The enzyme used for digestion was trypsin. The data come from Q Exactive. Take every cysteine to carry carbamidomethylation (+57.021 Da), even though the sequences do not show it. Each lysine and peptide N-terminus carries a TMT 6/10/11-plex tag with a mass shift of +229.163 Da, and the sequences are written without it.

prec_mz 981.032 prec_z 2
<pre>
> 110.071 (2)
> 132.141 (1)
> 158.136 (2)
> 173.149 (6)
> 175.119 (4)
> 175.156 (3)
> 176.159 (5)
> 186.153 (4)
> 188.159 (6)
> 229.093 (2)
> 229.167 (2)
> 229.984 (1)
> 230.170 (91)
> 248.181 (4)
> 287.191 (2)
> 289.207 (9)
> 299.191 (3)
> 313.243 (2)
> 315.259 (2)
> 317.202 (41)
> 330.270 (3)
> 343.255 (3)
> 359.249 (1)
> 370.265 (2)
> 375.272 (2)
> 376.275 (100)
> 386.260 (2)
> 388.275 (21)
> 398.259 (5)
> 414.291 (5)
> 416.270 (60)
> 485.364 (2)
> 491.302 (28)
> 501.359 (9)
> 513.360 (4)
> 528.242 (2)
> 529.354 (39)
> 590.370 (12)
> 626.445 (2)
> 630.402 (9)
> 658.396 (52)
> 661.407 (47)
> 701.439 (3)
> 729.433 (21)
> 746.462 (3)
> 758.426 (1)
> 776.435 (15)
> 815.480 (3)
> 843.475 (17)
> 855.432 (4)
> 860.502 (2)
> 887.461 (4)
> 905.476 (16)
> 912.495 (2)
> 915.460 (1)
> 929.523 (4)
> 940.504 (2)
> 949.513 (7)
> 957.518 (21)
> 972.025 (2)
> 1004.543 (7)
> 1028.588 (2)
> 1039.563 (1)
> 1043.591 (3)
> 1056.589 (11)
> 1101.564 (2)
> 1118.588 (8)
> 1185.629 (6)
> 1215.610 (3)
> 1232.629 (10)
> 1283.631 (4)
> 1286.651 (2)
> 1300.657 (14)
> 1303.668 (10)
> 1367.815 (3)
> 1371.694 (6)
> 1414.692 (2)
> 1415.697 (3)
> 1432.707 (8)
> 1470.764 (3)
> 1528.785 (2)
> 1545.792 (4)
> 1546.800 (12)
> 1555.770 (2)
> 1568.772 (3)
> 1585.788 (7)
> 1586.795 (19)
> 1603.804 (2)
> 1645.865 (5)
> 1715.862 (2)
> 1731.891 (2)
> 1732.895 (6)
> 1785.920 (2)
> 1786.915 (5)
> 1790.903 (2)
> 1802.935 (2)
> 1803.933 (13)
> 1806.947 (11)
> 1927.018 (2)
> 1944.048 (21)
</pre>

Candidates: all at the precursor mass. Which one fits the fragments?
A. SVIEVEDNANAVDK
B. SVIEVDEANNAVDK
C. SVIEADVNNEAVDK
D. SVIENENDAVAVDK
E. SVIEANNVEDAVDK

E, peptide SVIEANNVEDAVDK. Ion types: b and y; matched: 15 for A, 15 for B, 17 for C, 15 for D and 25 for E.

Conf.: 0.99
Fragment matches: 229.09: internal NN, 230.17: whole tag, 289.21: a1+, 317.20: b1+, 359.25: y1-NH3+, 376.28: y1+, 388.28: a2+, 398.26: b2-H2O+, 416.27: b2+, 491.30: y2+, 501.36: a3+, 529.35: b3+, 590.37: y3+, 630.40: a4+, 658.40: b4+, 661.41: y4+, 701.44: a5+, 729.43: b5+, 758.43: y5-H2O+, 776.44: y5+, 815.48: a6+, 843.48: b6+, 887.46: y6-H2O+, 905.48: y6+, 929.52: a7+, 957.52: b7+, 972.03: precursor-H2O++, 1004.54: y7+, 1028.59: a8+, 1039.56: b8-NH3+, 1056.59: b8+, 1101.56: y8-NH3+, 1118.59: y8+, 1185.63: b9+, 1215.61: y9-NH3+, 1232.63: y9+, 1283.63: b10-NH3+, 1286.65: y10-NH3+, 1300.66: b10+, 1303.67: y10+, 1371.69: b11+, 1414.69: y11-H2O+, 1432.71: y11+, 1470.76: b12+, 1545.79: y12+, 1568.77: b13-NH3+, 1585.79: b13+